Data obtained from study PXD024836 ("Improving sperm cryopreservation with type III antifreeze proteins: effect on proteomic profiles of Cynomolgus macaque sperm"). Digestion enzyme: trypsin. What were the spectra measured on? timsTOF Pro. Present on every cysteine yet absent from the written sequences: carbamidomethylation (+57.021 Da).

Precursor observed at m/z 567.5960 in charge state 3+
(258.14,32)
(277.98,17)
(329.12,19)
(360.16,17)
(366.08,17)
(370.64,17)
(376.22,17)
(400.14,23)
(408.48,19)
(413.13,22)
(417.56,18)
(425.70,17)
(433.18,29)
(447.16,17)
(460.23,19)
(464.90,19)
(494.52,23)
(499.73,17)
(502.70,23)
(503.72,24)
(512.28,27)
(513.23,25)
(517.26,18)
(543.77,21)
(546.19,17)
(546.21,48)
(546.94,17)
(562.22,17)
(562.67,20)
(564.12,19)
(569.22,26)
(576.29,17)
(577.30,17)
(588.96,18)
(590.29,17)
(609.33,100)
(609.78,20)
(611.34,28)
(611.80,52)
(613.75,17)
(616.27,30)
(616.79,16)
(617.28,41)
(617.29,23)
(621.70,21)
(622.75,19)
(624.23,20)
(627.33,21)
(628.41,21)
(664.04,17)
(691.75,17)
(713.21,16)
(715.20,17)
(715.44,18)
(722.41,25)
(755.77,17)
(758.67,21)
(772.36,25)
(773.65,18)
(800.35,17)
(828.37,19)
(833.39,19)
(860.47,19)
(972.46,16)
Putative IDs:
#1 EYWTMMHIPHVEK (0.50)
Peaks accounted for: {"y4": 512.28, "y5": 609.33, "y10(2+)": 611.80, "y6": 722.41}